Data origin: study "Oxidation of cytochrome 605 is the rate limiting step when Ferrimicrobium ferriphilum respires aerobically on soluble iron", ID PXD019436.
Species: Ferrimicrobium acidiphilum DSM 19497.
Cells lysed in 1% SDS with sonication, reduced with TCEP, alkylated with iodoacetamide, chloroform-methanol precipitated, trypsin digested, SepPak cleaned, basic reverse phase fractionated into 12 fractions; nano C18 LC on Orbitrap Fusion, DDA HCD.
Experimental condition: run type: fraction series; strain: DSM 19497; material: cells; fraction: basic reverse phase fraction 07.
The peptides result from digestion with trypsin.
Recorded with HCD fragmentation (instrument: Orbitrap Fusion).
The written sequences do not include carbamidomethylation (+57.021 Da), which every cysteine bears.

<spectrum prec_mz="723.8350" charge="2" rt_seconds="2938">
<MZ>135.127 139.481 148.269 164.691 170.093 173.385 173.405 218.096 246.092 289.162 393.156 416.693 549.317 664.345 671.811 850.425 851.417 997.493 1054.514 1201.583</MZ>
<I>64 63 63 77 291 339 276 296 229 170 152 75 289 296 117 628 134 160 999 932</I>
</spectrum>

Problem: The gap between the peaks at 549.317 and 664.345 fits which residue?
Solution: The gap comes to 115.028. The residue that fits is aspartate (D), residue mass 115.027.

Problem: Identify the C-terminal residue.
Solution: That is arginine (R).

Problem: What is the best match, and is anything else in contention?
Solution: NMFGFWDFIGGR (99%)

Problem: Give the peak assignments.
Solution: 289.162 [y_3], 549.317 [y_5], 664.345 [y_6], 850.425 [y_7], 997.493 [y_8], 1054.514 [y_9], 1201.583 [y_10], 246.092 [b_2], 393.156 [b_3], 218.096 [a_2]

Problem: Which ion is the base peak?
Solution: At m/z 1054.514: y_9, corresponding to the last 9 residues (GFWDFIGGR), charge 1+.

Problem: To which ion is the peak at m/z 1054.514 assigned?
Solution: m/z 1054.514 is y_9: the last 9 residues (GFWDFIGGR), charge 1+.